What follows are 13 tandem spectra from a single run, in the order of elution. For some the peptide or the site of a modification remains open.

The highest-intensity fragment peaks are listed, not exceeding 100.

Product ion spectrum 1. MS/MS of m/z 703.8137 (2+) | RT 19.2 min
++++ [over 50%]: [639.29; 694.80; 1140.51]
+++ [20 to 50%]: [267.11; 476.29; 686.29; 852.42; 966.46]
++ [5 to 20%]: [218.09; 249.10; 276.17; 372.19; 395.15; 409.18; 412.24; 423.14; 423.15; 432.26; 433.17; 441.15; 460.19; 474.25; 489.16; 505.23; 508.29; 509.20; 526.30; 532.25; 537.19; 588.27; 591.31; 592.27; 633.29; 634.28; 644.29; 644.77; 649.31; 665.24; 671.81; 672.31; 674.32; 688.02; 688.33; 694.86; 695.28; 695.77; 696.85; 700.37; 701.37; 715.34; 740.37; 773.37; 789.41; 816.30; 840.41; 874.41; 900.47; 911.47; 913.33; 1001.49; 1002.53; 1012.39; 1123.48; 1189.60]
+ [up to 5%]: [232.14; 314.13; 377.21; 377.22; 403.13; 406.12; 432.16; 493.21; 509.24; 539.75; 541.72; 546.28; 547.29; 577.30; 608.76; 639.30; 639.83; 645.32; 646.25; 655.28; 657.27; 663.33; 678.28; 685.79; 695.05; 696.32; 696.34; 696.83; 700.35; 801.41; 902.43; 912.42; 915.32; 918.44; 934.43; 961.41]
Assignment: EHC[Propionamide]NFNDVTTR
Certainty: 0.99
PTMs: propionamide on C3; Elemental formula: C57H87N19O21S; Calculated mass: 1405.6045 Da; Precursor mass error: +6.0 ppm; Share of listed intensity explained: 47%; Species: Homo sapiens
Assignments:
- 249.10: b2-H2O
- 267.11: b2
- 276.17: y2
- 377.22: y3
- 423.14: b3-H2O
- 441.15: b3
- 476.29: y4
- 537.19: b4-H2O
- 591.31: y5
- 639.29: y10++
- 688.33: y6-NH3
- 694.80: precursor-H2O++
- 695.28: precursor-NH3++
- 816.30: b6
- 852.42: y7
- 913.33: b7-H2O
- 966.46: y8
- 1012.39: b8-H2O
- 1123.48: y9-NH3
- 1140.51: y9

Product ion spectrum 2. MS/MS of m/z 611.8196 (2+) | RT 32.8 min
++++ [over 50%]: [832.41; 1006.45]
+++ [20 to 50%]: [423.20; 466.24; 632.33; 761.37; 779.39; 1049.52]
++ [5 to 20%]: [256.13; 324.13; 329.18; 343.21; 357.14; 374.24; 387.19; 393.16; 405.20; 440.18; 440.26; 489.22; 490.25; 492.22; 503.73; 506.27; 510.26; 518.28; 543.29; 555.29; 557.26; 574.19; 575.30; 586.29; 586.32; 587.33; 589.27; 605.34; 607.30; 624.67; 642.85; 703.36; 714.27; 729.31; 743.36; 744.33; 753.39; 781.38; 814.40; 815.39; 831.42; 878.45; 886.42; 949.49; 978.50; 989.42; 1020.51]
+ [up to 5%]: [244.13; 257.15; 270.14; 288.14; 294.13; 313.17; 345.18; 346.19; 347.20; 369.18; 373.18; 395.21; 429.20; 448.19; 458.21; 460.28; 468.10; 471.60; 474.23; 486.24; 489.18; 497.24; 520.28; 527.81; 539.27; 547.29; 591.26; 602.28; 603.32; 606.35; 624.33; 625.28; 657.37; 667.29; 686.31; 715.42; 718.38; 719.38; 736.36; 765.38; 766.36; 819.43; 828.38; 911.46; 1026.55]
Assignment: TTAAVC[Propionamide]VYPAR
Certainty: 0.90
PTMs: propionamide on C6; Elemental formula: C53H87N15O16S; Calculated mass: 1221.6176 Da; Precursor mass error: +5.8 ppm; Share of listed intensity explained: 12%; Species: Homo sapiens
Assignments:
- 256.13: b3-H2O
- 343.21: y3
- 345.18: b4
- 506.27: y4
- 605.34: y5
- 779.39: y6
- 878.45: y7
- 949.49: y8
- 1020.51: y9

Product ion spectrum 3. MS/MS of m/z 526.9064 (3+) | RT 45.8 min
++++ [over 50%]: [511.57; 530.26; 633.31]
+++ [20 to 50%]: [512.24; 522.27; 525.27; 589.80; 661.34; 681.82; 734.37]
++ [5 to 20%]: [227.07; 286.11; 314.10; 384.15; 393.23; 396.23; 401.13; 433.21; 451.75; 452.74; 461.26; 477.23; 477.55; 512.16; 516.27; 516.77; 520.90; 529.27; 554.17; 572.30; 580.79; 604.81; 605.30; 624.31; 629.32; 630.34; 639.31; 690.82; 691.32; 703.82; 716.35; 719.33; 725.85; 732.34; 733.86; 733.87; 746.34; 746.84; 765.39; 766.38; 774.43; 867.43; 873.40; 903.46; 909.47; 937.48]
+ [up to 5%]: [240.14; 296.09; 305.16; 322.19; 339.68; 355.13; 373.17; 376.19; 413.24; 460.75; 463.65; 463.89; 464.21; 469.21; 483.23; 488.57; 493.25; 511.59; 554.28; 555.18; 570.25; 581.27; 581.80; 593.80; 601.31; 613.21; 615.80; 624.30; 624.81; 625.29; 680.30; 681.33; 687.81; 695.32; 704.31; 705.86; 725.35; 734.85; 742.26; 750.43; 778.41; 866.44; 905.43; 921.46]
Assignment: DTD[Dehydrated]SEEEIREAFR
Certainty: 0.65
Next best: DT[Dehydrated]DSEEEIREAFR (confidence 0.25)
These differ only in where the modification sits.
Species: Homo sapiens
Assignments (first sequence):
- 286.11: a3
- 296.09: b3-H2O
- 305.16: y2-NH3
- 314.10: b3
- 322.19: y2
- 339.68: y5++
- 393.23: y3
- 396.23: y6++
- 401.13: b4
- 451.75: y7-H2O++
- 460.75: y7++
- 488.57: y12+++
- 512.16: b5-H2O
- 516.27: y8-H2O++
- 516.77: y8-NH3++
- 520.90: precursor-H2O+++
- 522.27: y4
- 525.27: y8++
- 580.79: y9-H2O++
- 581.27: y9-NH3++
- 589.80: y9++
- 624.30: y10-H2O++
- 624.81: y10-NH3++
- 633.31: y10++
- 661.34: y5-NH3
- 681.82: y11++
- 732.34: y12++
- 774.43: y6-NH3
- 903.46: y7-NH3

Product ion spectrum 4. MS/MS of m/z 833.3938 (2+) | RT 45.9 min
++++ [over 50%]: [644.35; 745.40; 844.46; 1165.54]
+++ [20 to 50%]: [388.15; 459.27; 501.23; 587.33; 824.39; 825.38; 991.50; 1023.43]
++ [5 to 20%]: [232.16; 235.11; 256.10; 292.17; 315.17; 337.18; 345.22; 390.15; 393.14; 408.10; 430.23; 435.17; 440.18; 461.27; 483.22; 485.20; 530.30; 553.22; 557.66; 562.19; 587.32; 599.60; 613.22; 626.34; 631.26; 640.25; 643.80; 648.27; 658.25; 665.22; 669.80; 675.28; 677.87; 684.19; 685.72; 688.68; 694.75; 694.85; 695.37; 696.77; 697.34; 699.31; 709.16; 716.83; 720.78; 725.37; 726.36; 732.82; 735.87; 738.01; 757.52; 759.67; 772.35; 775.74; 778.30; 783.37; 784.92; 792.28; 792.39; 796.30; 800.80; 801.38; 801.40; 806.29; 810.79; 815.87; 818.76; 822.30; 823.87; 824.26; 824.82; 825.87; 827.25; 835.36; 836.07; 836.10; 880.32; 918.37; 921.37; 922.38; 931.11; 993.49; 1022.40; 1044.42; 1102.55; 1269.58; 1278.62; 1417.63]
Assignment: DTGNLC[Propionamide]M[Oxidation]VTGGANLGR
Certainty: 0.99
PTMs: propionamide on C6 and oxidation on M7; Elemental formula: C65H112N22O25S2; Calculated mass: 1664.7610 Da; Precursor mass error: +7.2 ppm; Share of listed intensity explained: 49%; Species: Homo sapiens
Assignments:
- 256.10: b3-H2O
- 315.17: internal-VTGG
- 345.22: y3
- 388.15: b4
- 459.27: y4
- 483.22: b5-H2O
- 501.23: b5
- 530.30: y5
- 587.33: y6
- 644.35: y7
- 658.25: b6-NH3
- 675.28: b6
- 716.83: y14-NH3++
- 745.40: y8
- 801.38: precursor-CH4SO++
- 822.30: b7
- 824.39: precursor-H2O++
- 844.46: y9
- 921.37: b8
- 991.50: y10
- 1165.54: y11
- 1278.62: y12
- 1417.63: b14-NH3

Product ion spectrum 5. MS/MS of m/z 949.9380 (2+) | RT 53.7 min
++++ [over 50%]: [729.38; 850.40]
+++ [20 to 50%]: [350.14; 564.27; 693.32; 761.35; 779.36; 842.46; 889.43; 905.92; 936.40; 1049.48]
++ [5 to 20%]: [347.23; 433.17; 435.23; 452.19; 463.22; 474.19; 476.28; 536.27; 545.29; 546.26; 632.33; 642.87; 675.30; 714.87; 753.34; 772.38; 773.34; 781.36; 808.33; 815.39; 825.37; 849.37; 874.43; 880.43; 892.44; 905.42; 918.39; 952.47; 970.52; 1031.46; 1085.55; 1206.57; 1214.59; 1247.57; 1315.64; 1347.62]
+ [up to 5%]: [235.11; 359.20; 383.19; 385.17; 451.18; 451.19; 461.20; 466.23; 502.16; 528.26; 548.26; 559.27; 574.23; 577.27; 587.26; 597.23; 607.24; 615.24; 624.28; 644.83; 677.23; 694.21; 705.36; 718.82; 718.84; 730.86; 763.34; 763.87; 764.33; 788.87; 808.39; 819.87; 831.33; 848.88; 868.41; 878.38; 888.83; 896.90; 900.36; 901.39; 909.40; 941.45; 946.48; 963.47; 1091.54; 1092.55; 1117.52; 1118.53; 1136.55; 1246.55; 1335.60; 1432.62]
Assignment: unidentified

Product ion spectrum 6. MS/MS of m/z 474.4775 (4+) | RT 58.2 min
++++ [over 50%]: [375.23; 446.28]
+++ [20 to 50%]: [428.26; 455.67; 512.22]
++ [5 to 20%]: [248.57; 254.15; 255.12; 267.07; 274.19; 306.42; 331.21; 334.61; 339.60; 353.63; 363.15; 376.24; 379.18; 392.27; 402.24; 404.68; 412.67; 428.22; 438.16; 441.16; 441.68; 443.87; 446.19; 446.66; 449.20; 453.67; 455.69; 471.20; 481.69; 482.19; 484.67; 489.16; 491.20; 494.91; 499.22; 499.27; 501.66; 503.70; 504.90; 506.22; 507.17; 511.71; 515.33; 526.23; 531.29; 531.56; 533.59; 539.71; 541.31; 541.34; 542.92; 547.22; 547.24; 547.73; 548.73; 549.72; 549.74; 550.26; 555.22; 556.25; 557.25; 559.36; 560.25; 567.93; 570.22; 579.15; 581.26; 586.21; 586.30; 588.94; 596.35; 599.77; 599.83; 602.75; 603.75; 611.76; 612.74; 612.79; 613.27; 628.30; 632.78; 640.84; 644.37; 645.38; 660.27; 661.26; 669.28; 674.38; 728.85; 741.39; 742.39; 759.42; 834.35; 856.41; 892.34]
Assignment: LEVERDNLAQDLATVR with an iron(III) ion in place of three protons (+52.911 Da) (unlocalised)
Certainty: 0.40
Assignments:
- 274.19: y2
- 375.23: y3
- 428.26: y4-H2O
- 446.28: y4
- 499.27: internal-RDNL
- 511.71: b8++
- 541.34: y5-H2O
- 547.22: b9++
- 559.36: y5
- 602.75: b10-NH3++
- 660.27: b11-NH3++
- 674.38: y6

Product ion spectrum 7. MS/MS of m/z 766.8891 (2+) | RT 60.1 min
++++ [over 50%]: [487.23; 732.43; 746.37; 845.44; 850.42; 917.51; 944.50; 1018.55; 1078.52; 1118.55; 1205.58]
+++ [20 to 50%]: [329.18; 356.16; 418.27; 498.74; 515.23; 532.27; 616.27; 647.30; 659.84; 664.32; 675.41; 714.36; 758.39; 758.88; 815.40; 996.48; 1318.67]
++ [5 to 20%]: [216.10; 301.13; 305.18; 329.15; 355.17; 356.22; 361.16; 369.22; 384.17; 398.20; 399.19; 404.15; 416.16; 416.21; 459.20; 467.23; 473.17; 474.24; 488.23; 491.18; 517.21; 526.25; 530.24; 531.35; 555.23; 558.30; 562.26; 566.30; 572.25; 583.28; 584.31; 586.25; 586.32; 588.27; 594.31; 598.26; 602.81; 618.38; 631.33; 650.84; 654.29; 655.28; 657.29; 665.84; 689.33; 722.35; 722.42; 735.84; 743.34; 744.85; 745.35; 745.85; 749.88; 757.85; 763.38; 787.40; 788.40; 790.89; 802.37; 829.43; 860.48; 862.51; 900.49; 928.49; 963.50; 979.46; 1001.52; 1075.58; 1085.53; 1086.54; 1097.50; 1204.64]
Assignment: DVGGWTGQGGSILGTK
Certainty: 0.99
PTMs: none; Elemental formula: C66H105N19O23; Calculated mass: 1531.7631 Da; Precursor mass error: +0.4 ppm; Share of listed intensity explained: 34%; Species: Homo sapiens
Assignments:
- 301.13: internal-GGW
- 305.18: y3
- 329.15: b4
- 418.27: y4
- 487.23: a5
- 515.23: b5
- 531.35: y5
- 588.27: a6
- 594.31: y12-NH3++
- 598.26: b6-H2O
- 602.81: y12++
- 616.27: b6
- 618.38: y6
- 631.33: y13++
- 650.84: y14-H2O++
- 655.28: b7-H2O
- 659.84: y14++
- 675.41: y7
- 732.43: y8
- 758.39: precursor-NH3++
- 860.48: y9
- 900.49: y10-NH3
- 917.51: y10
- 1001.52: y11-NH3
- 1018.55: y11
- 1097.50: b12-H2O
- 1204.64: y12
- 1318.67: y14

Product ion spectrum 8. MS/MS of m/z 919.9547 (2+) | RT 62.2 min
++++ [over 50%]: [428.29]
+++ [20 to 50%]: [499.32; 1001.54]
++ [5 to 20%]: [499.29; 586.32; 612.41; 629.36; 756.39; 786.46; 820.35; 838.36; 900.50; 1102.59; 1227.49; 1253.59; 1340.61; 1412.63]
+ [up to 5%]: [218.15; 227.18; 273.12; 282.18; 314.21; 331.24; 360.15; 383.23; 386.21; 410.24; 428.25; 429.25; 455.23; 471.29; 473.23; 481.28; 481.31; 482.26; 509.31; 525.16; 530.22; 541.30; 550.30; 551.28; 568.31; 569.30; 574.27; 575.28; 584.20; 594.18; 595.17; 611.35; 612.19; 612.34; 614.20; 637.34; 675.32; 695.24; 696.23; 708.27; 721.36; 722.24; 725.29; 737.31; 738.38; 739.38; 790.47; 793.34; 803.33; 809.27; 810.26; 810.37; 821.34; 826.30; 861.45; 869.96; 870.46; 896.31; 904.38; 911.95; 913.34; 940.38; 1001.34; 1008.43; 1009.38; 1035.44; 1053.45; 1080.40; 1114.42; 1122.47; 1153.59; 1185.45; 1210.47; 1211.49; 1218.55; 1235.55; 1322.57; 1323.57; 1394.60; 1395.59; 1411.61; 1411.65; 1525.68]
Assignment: IISNASC[Trioxidation]TTNC[Propionamide]LAPLAK
Certainty: 0.90
PTMs: trioxidation on C7 and propionamide on C11; Elemental formula: C75H131N21O28S2; Calculated mass: 1837.8914 Da; Precursor mass error: +1.9 ppm; Share of listed intensity explained: 75%; Species: Homo sapiens
Assignments:
- 218.15: y2
- 227.18: b2
- 273.12: internal-SNA
- 282.18: internal-LAP
- 314.21: b3
- 331.24: y3
- 360.15: internal-SNAS
- 386.21: internal-ISNA
- 410.24: b4-H2O
- 428.25: b4
- 428.29: y4
- 471.29: a5
- 481.28: b5-H2O
- 482.26: b5-NH3
- 499.29: b5
- 499.32: y5
- 568.31: b6-H2O
- 569.30: b6-NH3
- 586.32: b6
- 612.41: y6
- 737.31: b7
- 786.46: y7
- 810.37: a8
- 820.35: b8-H2O
- 821.34: b8-NH3
- 838.36: b8
- 900.50: y8
- 1001.54: y9
- 1035.44: b10-H2O
- 1053.45: b10
- 1102.59: y10
- 1210.47: b11-NH3
- 1227.49: b11
- 1235.55: y11-H2O
- 1253.59: y11
- 1322.57: b12-H2O
- 1323.57: b12-NH3
- 1340.61: b12
- 1394.60: b13-NH3
- 1395.59: b13-NH3 13C
- 1411.61: b13
- 1411.65: y13
- 1525.68: y14

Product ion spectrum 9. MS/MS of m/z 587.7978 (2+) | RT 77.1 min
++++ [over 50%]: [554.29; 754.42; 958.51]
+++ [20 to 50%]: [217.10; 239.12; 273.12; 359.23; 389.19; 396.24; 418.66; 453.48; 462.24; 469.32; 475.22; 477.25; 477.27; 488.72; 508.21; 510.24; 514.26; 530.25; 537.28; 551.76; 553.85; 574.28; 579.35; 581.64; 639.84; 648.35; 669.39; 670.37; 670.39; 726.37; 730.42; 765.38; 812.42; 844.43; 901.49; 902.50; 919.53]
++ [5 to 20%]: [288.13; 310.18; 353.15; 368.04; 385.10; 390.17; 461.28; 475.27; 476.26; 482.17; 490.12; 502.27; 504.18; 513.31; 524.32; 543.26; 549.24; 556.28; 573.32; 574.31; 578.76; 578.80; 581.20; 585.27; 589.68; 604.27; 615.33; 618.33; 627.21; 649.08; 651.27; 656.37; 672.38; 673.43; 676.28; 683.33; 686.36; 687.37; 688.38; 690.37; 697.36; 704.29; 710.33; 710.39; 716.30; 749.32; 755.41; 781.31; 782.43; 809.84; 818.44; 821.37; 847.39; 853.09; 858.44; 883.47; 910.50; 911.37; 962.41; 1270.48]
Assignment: DTGFSLPFYK
Certainty: 0.99
PTMs: none; Elemental formula: C57H79N11O16; Calculated mass: 1173.5706 Da; Precursor mass error: +8.9 ppm; Share of listed intensity explained: 19%
Assignments:
- 310.18: y2
- 508.21: b5
- 537.28: y4-NH3
- 554.29: y4
- 578.80: precursor-H2O++
- 754.42: y6
- 847.39: b8-H2O
- 883.47: y7-H2O
- 901.49: y7
- 958.51: y8

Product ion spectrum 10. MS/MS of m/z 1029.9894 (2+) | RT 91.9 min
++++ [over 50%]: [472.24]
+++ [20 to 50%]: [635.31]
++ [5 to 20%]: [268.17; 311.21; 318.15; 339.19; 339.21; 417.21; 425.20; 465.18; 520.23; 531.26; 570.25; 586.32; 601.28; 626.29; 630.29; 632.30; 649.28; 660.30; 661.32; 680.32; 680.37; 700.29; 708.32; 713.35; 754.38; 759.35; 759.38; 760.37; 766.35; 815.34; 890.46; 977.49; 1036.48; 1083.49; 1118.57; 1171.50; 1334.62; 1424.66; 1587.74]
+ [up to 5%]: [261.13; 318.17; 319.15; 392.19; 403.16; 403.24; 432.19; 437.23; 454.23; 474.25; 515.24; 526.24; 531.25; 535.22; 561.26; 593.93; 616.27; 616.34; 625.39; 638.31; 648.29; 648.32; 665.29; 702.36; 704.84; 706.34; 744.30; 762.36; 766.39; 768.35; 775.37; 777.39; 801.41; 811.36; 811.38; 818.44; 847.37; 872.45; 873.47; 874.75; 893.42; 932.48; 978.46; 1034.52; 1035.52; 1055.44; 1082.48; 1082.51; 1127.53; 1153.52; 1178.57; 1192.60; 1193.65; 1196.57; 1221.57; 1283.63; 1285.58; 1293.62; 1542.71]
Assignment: DLYANTVLSGGTTMYPGIAD
Certainty: 0.99
PTMs: none; Elemental formula: C90H139N21O32S; Calculated mass: 2057.9616 Da; Precursor mass error: +1.3 ppm; Share of listed intensity explained: 40%
Assignments:
- 268.17: internal-PGI
- 318.15: internal-YPG
- 318.17: y3
- 339.21: internal-PGIA
- 392.19: b3
- 454.23: y5-H2O
- 472.24: y5
- 635.31: y6
- 660.30: b6-H2O
- 759.38: b7-H2O
- 766.35: y7
- 777.39: b7
- 872.45: b8-H2O
- 890.46: b8
- 977.49: b9
- 1034.52: b10
- 1082.48: y11
- 1192.60: b12
- 1293.62: b13
- 1424.66: b14
- 1587.74: b15

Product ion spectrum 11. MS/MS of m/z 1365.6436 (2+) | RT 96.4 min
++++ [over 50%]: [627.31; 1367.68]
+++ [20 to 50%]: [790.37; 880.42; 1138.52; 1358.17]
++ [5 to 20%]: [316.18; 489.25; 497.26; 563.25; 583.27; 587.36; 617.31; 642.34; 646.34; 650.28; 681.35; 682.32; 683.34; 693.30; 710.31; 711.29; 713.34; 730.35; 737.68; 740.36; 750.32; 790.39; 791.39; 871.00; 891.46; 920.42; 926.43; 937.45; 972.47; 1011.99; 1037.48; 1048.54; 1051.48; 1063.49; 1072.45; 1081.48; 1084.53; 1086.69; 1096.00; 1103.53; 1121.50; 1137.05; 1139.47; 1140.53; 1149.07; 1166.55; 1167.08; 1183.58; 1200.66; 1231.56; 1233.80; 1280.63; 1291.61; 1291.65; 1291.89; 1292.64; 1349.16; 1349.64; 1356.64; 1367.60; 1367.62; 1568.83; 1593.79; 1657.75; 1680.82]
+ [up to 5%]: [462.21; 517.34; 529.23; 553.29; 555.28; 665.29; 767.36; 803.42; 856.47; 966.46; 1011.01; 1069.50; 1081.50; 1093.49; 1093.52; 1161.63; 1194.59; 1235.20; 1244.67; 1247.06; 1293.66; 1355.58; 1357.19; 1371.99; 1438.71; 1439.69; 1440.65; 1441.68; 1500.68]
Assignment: GNVEYFGLGNSPGFPLQYYPYYGK
Certainty: 0.99
PTMs: none; Elemental formula: C132H176N28O36; Calculated mass: 2729.2802 Da; Precursor mass error: -2.8 ppm; Share of listed intensity explained: 35%; Species: Homo sapiens
Assignments:
- 563.25: b5
- 627.31: y5
- 682.32: a6
- 693.30: b6-NH3
- 710.31: b6
- 750.32: b7-NH3
- 790.37: y6
- 880.42: b8
- 920.42: b9-NH3
- 937.45: b9
- 1011.01: y18++
- 1051.48: b10
- 1081.50: y8
- 1084.53: y19++
- 1121.50: b11-NH3
- 1138.52: b11
- 1194.59: y9
- 1291.65: y10
- 1356.64: precursor-H2O++
- 1438.71: y11

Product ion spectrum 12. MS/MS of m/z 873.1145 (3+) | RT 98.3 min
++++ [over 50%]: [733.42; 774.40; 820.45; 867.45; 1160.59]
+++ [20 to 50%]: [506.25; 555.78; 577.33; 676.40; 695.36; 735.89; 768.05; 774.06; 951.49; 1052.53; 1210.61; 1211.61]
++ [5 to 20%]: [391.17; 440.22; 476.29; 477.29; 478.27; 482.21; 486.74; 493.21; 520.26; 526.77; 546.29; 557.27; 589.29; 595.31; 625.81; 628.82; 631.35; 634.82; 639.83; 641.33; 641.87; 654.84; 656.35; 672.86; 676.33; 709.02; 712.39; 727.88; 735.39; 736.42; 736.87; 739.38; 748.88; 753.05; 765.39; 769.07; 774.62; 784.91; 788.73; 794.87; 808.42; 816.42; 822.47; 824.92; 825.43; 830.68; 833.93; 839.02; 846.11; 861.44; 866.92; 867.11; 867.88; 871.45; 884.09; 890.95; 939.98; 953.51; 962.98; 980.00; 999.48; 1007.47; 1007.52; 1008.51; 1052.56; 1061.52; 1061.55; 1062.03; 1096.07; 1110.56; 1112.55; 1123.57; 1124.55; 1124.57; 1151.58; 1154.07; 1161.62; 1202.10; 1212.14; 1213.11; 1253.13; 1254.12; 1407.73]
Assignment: LTT[Dehydrated]PTYGDLNHLVSATMSGVTTSLR
Certainty: 0.45
Next best: LTTPT[Dehydrated]YGDLNHLVSATMSGVTTSLR (confidence 0.30); LT[Dehydrated]TPTYGDLNHLVSATMSGVTTSLR (confidence 0.15)
These differ only in where the modification sits.
Species: Homo sapiens
Assignments (first sequence):
- 476.29: y4
- 478.27: b5-H2O
- 526.77: y10++
- 577.33: y5
- 589.29: b11-H2O++
- 641.33: b6-H2O
- 654.84: b12++
- 676.40: y6
- 695.36: b13-H2O++
- 733.42: y7
- 739.38: b14-NH3++
- 774.06: y22+++
- 774.40: b15-H2O++
- 820.45: y8
- 824.92: b16-H2O++
- 825.43: b16-H2O++ 13C
- 833.93: b16++
- 867.11: precursor-H2O+++
- 867.45: precursor-NH3+++
- 951.49: y9
- 980.00: y19++
- 1052.53: y10
- 1061.52: y20++
- 1062.03: y20++ 13C
- 1123.57: y11
- 1151.58: y22-H2O++
- 1160.59: y22++
- 1202.10: y23++
- 1210.61: y12
- 1213.11: b24-H2O++
- 1407.73: b13

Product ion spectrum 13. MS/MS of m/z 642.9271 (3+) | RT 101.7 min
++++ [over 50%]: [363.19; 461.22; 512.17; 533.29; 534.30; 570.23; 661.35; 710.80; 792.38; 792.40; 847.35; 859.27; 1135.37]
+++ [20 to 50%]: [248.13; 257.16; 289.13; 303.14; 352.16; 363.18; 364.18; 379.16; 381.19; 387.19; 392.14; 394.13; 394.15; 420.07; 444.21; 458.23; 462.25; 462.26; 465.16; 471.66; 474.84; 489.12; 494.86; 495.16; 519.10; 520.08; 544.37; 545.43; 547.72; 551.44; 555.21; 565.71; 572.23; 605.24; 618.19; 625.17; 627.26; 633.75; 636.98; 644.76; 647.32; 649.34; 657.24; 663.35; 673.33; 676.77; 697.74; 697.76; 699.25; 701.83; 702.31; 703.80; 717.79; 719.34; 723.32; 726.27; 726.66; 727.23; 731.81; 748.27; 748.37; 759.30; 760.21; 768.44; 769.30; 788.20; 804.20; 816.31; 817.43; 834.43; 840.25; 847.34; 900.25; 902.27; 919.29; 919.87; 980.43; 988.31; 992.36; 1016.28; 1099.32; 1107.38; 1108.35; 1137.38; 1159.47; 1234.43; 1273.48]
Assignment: AYDDLLDEFMQAVTDK plus an iron(III) ion in place of three protons (+52.911 Da), site not determined
Certainty: 0.90
Species: Homo sapiens
Assignments:
- 363.18: y3
- 462.26: y4
- 465.16: b4
- 533.29: y5
- 661.35: y6
- 673.33: b6-H2O
- 731.81: y12++
- 792.38: y7
- 859.27: b7
- 919.87: y15-NH3++
- 988.31: b8
- 1107.38: a9
- 1135.37: b9

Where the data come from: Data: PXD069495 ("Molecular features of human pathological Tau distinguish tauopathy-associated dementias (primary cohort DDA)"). The sample comes from Homo sapiens. Protein cleavage by trypsin. Instrument = timsTOF Pro.